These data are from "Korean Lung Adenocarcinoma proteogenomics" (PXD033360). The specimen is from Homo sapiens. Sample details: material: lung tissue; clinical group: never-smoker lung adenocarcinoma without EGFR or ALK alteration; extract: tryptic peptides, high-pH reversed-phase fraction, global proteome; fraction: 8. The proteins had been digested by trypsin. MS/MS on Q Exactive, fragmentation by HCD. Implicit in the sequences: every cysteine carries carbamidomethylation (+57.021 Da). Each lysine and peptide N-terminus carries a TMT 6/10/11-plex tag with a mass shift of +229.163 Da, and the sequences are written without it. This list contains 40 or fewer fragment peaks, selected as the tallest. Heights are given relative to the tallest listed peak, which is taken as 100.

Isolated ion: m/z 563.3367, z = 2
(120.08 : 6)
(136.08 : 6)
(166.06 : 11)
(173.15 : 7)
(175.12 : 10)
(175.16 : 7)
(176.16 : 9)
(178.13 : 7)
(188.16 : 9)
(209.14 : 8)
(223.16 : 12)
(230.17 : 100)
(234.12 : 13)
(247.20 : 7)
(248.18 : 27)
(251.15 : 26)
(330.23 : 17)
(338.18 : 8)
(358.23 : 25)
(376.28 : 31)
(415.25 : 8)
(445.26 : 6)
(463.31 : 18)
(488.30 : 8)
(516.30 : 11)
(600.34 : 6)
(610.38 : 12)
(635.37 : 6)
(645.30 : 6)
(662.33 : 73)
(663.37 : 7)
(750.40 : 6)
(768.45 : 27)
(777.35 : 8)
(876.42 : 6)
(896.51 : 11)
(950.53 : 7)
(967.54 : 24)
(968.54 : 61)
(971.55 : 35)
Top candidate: GATGSFK
Estimated confidence: 50%
Other contenders: GATGFSK (10%)
These differ by one swap of neighbours.
Precursor neutral mass: 1124.659 Da
Peak labels (best match): 120.08: Imm-F; 230.17: cleaved tag; 330.23: a2+; 358.23: b2+; 376.28: y1+; 488.30: a4+; 516.30: b4+; 610.38: y3+; 750.40: b6+; 768.45: y5+